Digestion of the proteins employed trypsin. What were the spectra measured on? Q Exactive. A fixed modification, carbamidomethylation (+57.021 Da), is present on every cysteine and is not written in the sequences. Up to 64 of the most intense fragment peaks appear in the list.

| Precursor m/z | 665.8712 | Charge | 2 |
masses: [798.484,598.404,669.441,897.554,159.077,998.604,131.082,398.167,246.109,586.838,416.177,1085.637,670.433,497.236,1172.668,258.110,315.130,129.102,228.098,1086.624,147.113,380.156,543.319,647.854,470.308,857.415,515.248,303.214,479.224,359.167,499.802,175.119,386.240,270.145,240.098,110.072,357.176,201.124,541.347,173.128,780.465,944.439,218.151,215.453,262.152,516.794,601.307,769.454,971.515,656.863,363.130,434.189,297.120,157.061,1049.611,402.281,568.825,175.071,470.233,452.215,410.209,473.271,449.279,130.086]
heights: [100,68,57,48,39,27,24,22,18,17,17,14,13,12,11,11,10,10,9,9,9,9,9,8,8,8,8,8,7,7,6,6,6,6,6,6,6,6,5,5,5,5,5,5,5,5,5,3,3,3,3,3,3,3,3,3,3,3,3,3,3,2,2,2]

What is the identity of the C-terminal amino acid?
Lysine, K.

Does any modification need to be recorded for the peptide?
No reportable modification.

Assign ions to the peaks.
129.10 y1-H2O, 130.09 y1-NH3, 131.08 a2, 147.11 y1, 157.06 SS-H2O internal, 159.08 b2, 173.13 TV-CO internal, 175.07 SS internal, 201.12 TV internal, 228.10 b3-H2O, 246.11 b3, 303.21 y2, 315.13 b4-H2O, 402.28 y3, 416.18 b5-H2O, 434.19 b5, 449.28 y8++, 499.80 y9++, 515.25 b6-H2O, 543.32 y10++, 586.84 y11++, 598.40 y5, 656.86 parent-H2O++, 669.44 y6, 798.48 y7, 897.55 y8, 998.60 y9, 1085.64 y10, 1172.67 y11

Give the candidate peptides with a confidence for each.
1. SASSTVEAPVVRK: 99%

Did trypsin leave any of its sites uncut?
1: after R12.

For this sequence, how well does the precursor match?
A theoretical m/z of 665.8699 puts the error at +2.0 ppm.

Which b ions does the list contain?
b2, b3 and b5.